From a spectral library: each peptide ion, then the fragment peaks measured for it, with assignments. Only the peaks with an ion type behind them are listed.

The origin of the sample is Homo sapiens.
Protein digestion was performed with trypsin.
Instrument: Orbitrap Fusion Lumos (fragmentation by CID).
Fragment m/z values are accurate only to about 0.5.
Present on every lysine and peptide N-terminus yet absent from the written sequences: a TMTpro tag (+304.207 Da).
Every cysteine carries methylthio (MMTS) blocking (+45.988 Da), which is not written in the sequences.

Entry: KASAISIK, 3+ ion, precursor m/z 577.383
369.12 21 b1²⁺
404.83 25 b2²⁺
418.24 9 y5²⁺
448.46 31 b3²⁺
451.32 48 y1
452.29 11 y1 M+1
483.99 78 b4²⁺
540.54 100 b5²⁺
564.42 19 y2
565.28 8 y2 M+1
584.11 38 b6²⁺
631.59 33 b7-H2O²⁺
640.62 19 b7²⁺
651.35 52 y3
737.53 4 b1
764.52 21 y4
765.45 7 y4 M+1
835.53 6 y5
922.51 10 y6
923.57 6 y6 M+1
993.64 14 y7
ID confidence: 99%

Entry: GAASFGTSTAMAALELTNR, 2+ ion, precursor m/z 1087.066
433.33 18 b2
503.19 16 y4
504.29 39 b3
591.39 35 b4
632.45 24 y5
738.37 32 b5
745.52 34 y6
816.44 29 y7
817.62 13 y7 M+1
887.58 33 y8
896.46 13 b7
983.55 13 b8
1018.45 17 y9
1078.09 100 precursor-H2O²⁺
1089.57 23 y10
1137.62 17 b10-H2O
1155.53 33 b10
1190.56 32 y11
1277.61 49 y12
1278.72 15 y12 M+1
1286.55 38 b11
1357.79 35 b12
1378.69 32 y13
1379.70 12 y13 M+1
1428.57 51 b13
1435.73 54 y14
1436.74 36 y14 M+1
1541.66 36 b14
1542.74 18 b14 M+1
1582.77 51 y15
1583.67 17 y15 M+1
1642.86 13 a15
1669.76 67 y16
1723.77 12 y17-NH3
1740.84 15 y17
1741.89 13 y17 M+1
1783.82 12 b16
1785.00 13 b16 M+1
1811.84 14 y18
ID confidence: 99%

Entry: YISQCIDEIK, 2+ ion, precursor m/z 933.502
440.23 10 a1
451.32 53 y1
452.19 13 y1 M+1
468.30 41 b1
564.37 24 y2
581.41 36 b2
668.45 18 b3
675.34 13 y3-H2O
693.48 58 y3
796.37 7 b4
808.39 33 y4
809.37 8 y4 M+1
917.52 8 a5
921.60 10 y5
924.68 52 precursor-H2O²⁺
1053.65 6 y6-NH3
1058.60 18 b6
1070.59 21 y6
1173.55 100 b7
1174.59 26 b7 M+1
1198.61 6 y7
1267.78 6 y8-H2O
1285.62 51 y8
1286.52 26 y8 M+1
1302.58 36 b8
1303.61 8 b8 M+1
1398.68 36 y9
1399.69 10 y9 M+1
1415.64 77 b9
1416.71 22 b9 M+1
ID confidence: 99%

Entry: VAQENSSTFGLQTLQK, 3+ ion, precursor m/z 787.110
404.31 5 b1
451.37 34 y1
452.41 9 y1 M+1
552.34 4 b8-H2O²⁺
562.34 13 y2-NH3
563.30 3 y2-NH3 M+1
579.39 66 y2
580.36 18 y2 M+1
626.08 14 b9-H2O²⁺
663.59 22 b10²⁺
692.46 18 y3
693.44 5 y3 M+1
720.17 20 b11²⁺
732.48 3 b4
793.50 14 y4
794.50 6 y4 M+1
825.66 43 b13-H2O²⁺
834.68 47 b13²⁺
846.46 3 b5
882.27 100 b14-H2O²⁺
903.59 3 y5-H2O
921.59 7 y5
922.51 3 y5 M+1
933.40 3 b6
946.29 11 b15-H2O²⁺
955.29 9 b15²⁺
1020.51 3 b7
1091.66 4 y7
1103.54 3 b8-H2O
1121.54 4 b8
1268.61 7 b9
1269.60 7 b9 M+1
1438.72 4 b11
1439.76 5 b11 M+1
ID confidence: 99%

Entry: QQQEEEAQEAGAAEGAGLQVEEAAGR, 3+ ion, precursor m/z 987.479
374.26 10 y4
503.27 15 y5
632.33 31 y6
633.29 10 y6 M+1
702.99 51 b9²⁺
731.33 29 y7
732.32 12 y7 M+1
767.00 70 b11²⁺
837.83 31 b13²⁺
859.41 55 y8
860.42 29 y8 M+1
902.60 40 b14²⁺
931.07 32 b15²⁺
947.55 13 b5
966.30 27 b16²⁺
972.46 33 y9
973.47 16 y9 M+1
995.13 33 b17²⁺
1029.50 100 y10
1030.48 63 y10 M+1
1051.39 21 b18²⁺
1076.49 15 b6
1100.54 22 y11
1147.51 25 b7
1148.52 13 b7 M+1
1157.55 56 y12
1158.59 44 y12 M+1
1165.32 73 b20²⁺
1229.86 14 b21²⁺
1275.61 23 b8
1276.60 13 b8 M+1
1286.58 27 y13
1287.56 17 y13 M+1
1294.45 19 b22²⁺
1329.93 32 b23²⁺
1357.67 17 y14
1358.70 10 y14 M+1
1365.46 70 b24²⁺
1404.62 22 b9
1405.63 12 b9 M+1
1475.69 32 b10
1476.64 25 b10 M+1
1603.69 17 b12
1674.73 10 b13
1675.74 11 b13 M+1
ID confidence: 99%

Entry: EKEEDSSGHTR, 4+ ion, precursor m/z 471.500
175.11 18 y1
279.33 8 y5²⁺
322.56 20 y6²⁺
380.41 13 y7²⁺
433.80 35 b2²⁺
467.10 58 precursor-H2O⁴⁺
557.29 8 y5
562.92 29 b4²⁺
620.27 100 b5²⁺
644.40 16 y6
664.09 12 b6²⁺
ID confidence: 90%